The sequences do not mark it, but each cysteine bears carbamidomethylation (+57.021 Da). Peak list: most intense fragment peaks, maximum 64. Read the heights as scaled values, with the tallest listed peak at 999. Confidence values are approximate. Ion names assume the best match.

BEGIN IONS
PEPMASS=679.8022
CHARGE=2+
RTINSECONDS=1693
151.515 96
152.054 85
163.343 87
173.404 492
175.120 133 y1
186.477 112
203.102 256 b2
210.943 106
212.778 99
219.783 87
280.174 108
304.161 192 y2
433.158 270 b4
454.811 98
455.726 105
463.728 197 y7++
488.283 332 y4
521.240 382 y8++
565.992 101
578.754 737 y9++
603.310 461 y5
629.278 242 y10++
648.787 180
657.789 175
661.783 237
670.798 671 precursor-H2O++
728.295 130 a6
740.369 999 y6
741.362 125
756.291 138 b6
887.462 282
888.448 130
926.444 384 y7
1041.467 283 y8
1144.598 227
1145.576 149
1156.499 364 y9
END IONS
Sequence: TTDDWHDAIER, 99%
Elemental formula: C57H83N17O22
Calculated monoisotopic mass: 1357.5899 Da
Precursor mass error: -0.0 ppm
Share of listed intensity explained: 67%
Bond coverage: 9 of 10
Protein: dTDP-4-dehydrorhamnose reductase (rfbD, A0A0D8FYH8)
Organism: Ferrimicrobium acidiphilum
Measured neutral mass: 1357.590 Da
Order not shown by the fragments: A8-I9

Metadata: Material from Ferrimicrobium acidiphilum DSM 19497 was analysed. Recorded for this sample: strain: DSM 19497; material: cells. The peptides come from proteins digested with trypsin. The fragmentation method was HCD, and the measurements were made on Orbitrap Fusion.